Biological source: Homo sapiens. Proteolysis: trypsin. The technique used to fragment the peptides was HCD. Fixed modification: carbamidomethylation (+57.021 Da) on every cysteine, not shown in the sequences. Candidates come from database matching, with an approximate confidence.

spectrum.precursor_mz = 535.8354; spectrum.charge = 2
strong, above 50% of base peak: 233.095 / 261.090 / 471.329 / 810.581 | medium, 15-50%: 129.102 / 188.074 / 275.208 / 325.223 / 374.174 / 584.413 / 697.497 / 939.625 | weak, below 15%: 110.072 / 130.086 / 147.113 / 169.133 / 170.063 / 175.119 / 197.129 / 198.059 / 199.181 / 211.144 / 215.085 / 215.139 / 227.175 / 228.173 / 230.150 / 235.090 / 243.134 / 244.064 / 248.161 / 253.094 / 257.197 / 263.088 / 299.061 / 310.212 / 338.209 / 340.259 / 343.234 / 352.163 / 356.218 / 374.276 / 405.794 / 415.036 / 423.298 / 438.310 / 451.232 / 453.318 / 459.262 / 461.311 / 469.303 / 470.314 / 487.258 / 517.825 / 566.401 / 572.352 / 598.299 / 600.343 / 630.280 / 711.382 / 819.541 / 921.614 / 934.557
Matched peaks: y1-H2O at 129.102, y1-NH3 at 130.086, y1 at 147.113, int PV-CO at 169.133, int PV at 197.129, int LL-CO at 199.181, int IP at 211.144, int EL-CO at 215.139, int LL at 227.175, int VK at 228.173, a2 at 233.095, int EL at 243.134, y2-H2O at 257.197, b2 at 261.090, y2 at 275.208, int IPV at 310.212, int PVK at 325.223, int ELL-H2O at 338.209, int LLI at 340.259, int ELL at 356.218, b3 at 374.174, y3 at 374.276, y7(2+) at 405.794, int LIPV at 423.298, int IPVK at 438.310, y4-H2O at 453.318, a4 at 459.262, y8-H2O(2+) at 461.311, int ELLI at 469.303, y8(2+) at 470.314, y4 at 471.329, b4 at 487.258, a5 at 572.352, y5 at 584.413, b5 at 600.343, y6 at 697.497, y7 at 810.581, y8-H2O at 921.614, y8 at 939.625
Assignment: MELLIPVKK
Est. probability: 99%
Modifications: none; Calculated mass: 1069.6569 Da; Mass error: -0.6 ppm; Share of listed intensity explained: 87%; Bond coverage: 8 of 8; Species: Homo sapiens; Neutral mass: 1069.656 Da